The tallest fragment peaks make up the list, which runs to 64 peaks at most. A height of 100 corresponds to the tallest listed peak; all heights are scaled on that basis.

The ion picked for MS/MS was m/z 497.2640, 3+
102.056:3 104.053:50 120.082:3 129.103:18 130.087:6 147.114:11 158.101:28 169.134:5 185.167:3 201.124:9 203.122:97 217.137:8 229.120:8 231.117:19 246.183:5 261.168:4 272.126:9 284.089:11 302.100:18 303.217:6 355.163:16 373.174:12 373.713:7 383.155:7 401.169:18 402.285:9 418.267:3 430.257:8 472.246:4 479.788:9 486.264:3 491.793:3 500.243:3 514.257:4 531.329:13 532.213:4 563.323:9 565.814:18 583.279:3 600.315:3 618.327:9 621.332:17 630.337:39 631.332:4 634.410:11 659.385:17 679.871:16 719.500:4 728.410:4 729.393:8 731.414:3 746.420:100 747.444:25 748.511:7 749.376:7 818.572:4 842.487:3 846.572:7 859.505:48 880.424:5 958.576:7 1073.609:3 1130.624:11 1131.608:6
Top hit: MVEGDVISQEVRK, 99%
Mods: none
Chemical formula: C62H108N18O22S
Theoretical neutral mass: 1488.7606 Da
Share of listed intensity explained: 74%
Residues whose order the peaks leave open: none
Explained peaks: y(1) at 147.114; y(2) at 303.217; y(3) at 402.285; y(4) at 531.329; y(5) at 659.385; y(6) at 746.420; y(6)++ at 373.713; y(7) at 859.505; y(7)++ at 430.257; y(8) at 958.576; y(8)++ at 479.788; y(9) at 1073.609; y(10) at 1130.624; y(10)++ at 565.814; y(11)++ at 630.337; y(12)++ at 679.871; b(2) at 231.117; b(5) at 532.213; y(1)-H2O at 129.103; y(1)-NH3 at 130.087; y(6)-H2O at 728.410; y(6)-NH3 at 729.393; y(7)-NH3 at 842.487; y(11)-H2O++ at 621.332; a(2) at 203.122; int. IS at 201.124; int. VE at 229.120; int. GDV at 272.126; int. EGD-H2O at 284.089; int. EGD at 302.100; int. VEGD at 401.169; imm E at 102.056; imm M at 104.053

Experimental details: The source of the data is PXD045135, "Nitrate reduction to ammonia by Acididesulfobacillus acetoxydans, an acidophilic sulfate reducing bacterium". Sample origin: Acididesulfobacillus acetoxydans. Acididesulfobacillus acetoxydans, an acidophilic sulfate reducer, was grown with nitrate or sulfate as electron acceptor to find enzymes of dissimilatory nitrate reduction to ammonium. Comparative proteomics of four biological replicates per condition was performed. Recorded for this sample: strain: DSM 29876; material: cells; medium: anoxic basal medium with glycerol and yeast extract; time: mid-exponential phase; treatment: nitrate as electron acceptor (20 mM nitrate). Proteins were proteolysed with trypsin. Spectra were recorded on Orbitrap Exploris 480 using HCD fragmentation.